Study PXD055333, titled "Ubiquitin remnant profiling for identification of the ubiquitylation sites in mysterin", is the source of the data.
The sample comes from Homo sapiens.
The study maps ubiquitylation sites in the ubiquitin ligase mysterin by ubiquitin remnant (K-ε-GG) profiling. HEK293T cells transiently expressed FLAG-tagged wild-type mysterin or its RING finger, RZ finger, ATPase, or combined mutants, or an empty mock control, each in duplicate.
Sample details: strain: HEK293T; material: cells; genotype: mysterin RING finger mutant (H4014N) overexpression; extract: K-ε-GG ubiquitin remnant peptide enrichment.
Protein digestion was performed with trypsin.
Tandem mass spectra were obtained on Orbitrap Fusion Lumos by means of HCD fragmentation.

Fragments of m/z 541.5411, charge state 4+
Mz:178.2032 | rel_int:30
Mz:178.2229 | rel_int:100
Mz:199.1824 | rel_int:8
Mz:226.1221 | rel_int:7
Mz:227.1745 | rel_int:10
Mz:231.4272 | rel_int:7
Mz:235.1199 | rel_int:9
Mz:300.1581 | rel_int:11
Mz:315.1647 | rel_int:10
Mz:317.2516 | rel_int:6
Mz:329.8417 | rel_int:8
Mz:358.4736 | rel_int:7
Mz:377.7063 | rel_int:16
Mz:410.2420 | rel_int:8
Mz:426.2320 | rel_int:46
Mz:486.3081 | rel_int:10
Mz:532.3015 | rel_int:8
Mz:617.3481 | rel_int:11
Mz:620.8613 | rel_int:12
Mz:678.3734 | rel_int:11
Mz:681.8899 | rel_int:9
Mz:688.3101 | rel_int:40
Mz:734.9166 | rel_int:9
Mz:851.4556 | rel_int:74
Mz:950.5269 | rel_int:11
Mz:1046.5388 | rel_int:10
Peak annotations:
y4 486.3081
y5 +M 617.3481
y6^2+ +H 377.7063
y7 +P 851.4556
y7^2+ 426.2320
y8 +V 950.5269
y9^2+ +L 532.3015
y12^2+ +GEL 681.8899
b6 688.3101
LL-CO internal 199.1824
LL internal 227.1745
PH internal 235.1199
IGE internal 300.1581
Call: K[GG]MAAGDIGELLVPHMPTIR
ID confidence: 0.90
Calculated monoisotopic mass: 2162.1340 Da | Precursor mass error: +0.6 ppm | Intensity explained: 54% | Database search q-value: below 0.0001 | Organism: Homo sapiens | Neutral mass: 2162.135 Da | Residues whose order the peaks leave open: K1-D6, G8-L10, P16-R19